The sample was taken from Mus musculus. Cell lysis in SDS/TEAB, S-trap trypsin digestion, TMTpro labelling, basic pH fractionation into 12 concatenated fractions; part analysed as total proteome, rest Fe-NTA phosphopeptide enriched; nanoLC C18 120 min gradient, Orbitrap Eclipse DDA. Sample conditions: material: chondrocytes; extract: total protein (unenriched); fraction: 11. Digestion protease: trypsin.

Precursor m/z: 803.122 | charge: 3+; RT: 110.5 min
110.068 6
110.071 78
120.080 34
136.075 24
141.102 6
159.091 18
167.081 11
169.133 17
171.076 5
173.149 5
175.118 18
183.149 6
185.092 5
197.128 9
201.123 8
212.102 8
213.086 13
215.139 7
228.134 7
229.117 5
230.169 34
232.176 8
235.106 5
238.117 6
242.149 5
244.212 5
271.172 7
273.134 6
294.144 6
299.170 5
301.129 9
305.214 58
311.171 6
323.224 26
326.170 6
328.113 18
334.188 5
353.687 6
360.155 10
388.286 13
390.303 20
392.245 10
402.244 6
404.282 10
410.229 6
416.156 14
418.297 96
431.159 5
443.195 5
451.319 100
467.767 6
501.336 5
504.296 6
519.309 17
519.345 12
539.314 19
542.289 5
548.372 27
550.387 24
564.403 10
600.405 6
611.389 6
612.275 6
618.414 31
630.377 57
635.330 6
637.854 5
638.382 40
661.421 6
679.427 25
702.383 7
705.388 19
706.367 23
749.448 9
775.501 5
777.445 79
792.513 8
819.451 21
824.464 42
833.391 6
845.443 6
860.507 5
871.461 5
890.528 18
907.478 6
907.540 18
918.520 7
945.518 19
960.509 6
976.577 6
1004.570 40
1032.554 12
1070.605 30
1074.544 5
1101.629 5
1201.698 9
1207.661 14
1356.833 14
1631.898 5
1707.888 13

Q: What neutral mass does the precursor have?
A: 2406.344 Da, obtained as 3 × (m/z − 1.00728).

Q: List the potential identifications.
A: {"[TMTpro]-LPDFINPVHYDLEVK[TMTpro]": 0.99}

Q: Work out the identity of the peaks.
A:
- imm. H, 110.071
- imm. F, 120.080
- imm. Y, 136.075
- int(PV-CO), 169.133
- int(PD-CO), 185.092
- int(PV), 197.128
- int(DL-CO), 201.123
- int(NP), 212.102
- int(PD), 213.086
- int(IN), 228.134
- int(DL), 229.117
- int(HY-CO), 273.134
- int(HY), 301.129
- cleaved tag, 305.214
- int(NPV), 311.171
- int(PVH), 334.188
- int(PDF), 360.155
- a1, 390.303
- int(HYD), 416.156
- b1, 418.297
- y1, 451.319
- y2, 550.387
- int(PVHYD), 612.275
- b3, 630.377
- y3-H2O, 661.421
- y3, 679.427
- a4, 749.448
- b4, 777.445
- y4, 792.513
- b5, 890.528
- y5, 907.540
- a6, 976.577
- b6, 1004.570
- y6, 1070.605
- b7, 1101.629
- y7, 1207.661

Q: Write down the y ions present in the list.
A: y1, y2, y3, y4, y5, y6 and y7.

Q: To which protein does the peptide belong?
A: Glutamyl aminopeptidase (Enpep, P16406), residues 85 to 99.

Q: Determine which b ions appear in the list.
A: b1, b3, b4, b5, b6 and b7.

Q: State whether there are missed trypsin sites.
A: Count: 0.